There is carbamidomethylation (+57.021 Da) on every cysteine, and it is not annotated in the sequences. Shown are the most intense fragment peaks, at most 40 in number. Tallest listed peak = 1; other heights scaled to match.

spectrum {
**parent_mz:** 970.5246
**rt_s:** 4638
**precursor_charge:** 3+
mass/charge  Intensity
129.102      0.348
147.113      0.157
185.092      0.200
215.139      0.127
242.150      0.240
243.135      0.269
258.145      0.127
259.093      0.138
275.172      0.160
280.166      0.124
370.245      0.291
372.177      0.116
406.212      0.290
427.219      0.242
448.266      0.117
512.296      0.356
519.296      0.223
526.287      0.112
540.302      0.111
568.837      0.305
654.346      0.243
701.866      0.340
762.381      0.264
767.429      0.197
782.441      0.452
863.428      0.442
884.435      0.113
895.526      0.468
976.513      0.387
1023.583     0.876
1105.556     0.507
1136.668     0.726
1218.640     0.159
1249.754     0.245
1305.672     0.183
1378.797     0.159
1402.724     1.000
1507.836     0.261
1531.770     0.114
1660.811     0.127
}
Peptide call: KLGAPDSLIQIIEEPSIELTNELMQK (prob. 0.99)
Elemental formula: C128H217N31O43S | Mass error: +1.8 ppm | Explained intensity: 96% | Bonds covered: 18 of 25 | Observed mass: 2908.552 Da | Order not fixed by the main ion series: K1-A4, P5-L8, N21-E22
Assigned peaks: y12 1402.724, b10 1023.583, b11 1136.668, y9 1105.556, b9 895.526, b8 782.441, y7 863.428, y8 976.513, b10^2 512.296, y1-H2O 129.102, y12^2 701.866, b11^2 568.837, b4 370.245, y3 406.212, int. IE 243.135, y6 762.381, b14 1507.836, b12 1249.754, int. PDSLIQ 654.346, int. EPSI 427.219, int. IQ 242.150, y4 519.296, int. PS 185.092, y11 1305.672, y2 275.172, b13 1378.797, y10 1218.640, y1 147.113, int. EE 259.093, int. LT 215.139, y14 1660.811, y2-NH3 258.145, b9^2 448.266, int. IEE 372.177, y13 1531.770, int. PDSLI 526.287, int. PSIEL 540.302

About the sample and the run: Peptides were produced with trypsin as the protease. The measurements used Orbitrap Exploris 480 as the mass spectrometer and HCD for fragmentation.